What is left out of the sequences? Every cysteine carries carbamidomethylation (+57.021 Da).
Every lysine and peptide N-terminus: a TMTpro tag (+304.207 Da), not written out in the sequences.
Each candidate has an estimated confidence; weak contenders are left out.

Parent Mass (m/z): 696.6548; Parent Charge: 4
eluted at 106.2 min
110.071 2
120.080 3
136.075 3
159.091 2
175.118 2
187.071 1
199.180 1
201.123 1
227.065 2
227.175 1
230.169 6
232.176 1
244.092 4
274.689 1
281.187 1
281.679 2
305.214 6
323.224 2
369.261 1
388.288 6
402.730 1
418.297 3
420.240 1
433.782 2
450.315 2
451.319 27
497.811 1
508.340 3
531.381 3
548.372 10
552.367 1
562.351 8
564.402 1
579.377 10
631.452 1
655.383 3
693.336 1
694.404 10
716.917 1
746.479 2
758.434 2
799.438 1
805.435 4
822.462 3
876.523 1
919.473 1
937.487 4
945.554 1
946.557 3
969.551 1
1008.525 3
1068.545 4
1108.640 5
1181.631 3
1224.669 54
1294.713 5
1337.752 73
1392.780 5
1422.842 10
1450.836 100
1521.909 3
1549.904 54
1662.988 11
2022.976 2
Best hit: KEQDDLLVLLADQDQK
Confidence in the match: high, 99%
Runners-up: n/a
Monoisotopic mass: 2782.5898 Da
Explained intensity: 81%
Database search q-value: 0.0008
Protein match: General vesicular transport factor p115 (Uso1, Q9Z1Z0)
Residues the ladder does not order: none
Identified fragments: 451.319 [y1], 579.377 [y2], 694.404 [y3], 822.462 [y4], 937.487 [y5], 1008.525 [y6], 369.261 [b1(2+)], 433.782 [b2(2+)], 497.811 [b3(2+)], 1224.669 [b5], 1337.752 [b6], 1450.836 [b7], 1549.904 [b8], 1662.988 [b9], 562.351 [y2-NH3], 281.679 [y2-NH3(2+)], 805.435 [y4-NH3], 402.730 [y4-H2O(2+)], 919.473 [y5-H2O], 716.917 [b7-H2O(2+)], 1422.842 [a7], 1521.909 [a8], 187.071 [int AD], 199.180 [int LL-CO], 227.175 [int LL], 244.092 [int QD], 305.214 [whole tag]

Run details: The sample derives from Mus musculus. Sample details: material: chondrocytes; extract: total protein (unenriched); fraction: 02. The digest was prepared with trypsin. Instrument used: Orbitrap Fusion Lumos.